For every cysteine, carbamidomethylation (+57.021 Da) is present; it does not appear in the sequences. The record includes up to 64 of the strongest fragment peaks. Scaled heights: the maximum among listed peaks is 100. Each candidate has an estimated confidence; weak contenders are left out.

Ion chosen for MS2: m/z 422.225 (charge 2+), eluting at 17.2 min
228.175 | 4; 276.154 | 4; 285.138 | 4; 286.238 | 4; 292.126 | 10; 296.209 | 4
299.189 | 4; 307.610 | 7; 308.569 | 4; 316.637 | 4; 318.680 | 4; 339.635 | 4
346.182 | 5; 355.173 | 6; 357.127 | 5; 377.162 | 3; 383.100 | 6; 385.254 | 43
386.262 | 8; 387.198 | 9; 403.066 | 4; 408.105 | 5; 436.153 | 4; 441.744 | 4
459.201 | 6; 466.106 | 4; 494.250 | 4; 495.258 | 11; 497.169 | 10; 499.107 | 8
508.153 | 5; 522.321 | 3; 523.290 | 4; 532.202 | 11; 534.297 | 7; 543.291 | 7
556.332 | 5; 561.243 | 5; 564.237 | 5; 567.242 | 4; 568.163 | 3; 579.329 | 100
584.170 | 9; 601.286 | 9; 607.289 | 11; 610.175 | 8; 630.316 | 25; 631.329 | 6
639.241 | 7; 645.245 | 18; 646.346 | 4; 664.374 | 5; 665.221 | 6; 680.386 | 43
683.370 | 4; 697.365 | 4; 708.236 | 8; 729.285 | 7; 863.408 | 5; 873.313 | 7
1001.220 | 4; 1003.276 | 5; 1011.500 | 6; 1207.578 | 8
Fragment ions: 579.329 y5, 385.254 y3, 680.386 y6, 459.201 b4, 522.321 y4
Candidates:
1) YTGHPLR (0.95)
Chemical formula: C38H58N12O10; Calculated monoisotopic mass: 842.4399 Da; Backbone bonds with an ion: 4 of 6; Observed mass: 842.435 Da; Termini: one end was not made by the enzyme

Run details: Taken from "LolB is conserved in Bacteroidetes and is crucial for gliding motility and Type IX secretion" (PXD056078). Sample species: Flavobacterium johnsoniae. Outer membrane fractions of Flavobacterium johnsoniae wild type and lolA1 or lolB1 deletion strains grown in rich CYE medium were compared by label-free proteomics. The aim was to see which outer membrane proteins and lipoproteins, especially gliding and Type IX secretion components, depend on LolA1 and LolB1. The proteins were cleaved with trypsin. Instrument = timsTOF Pro.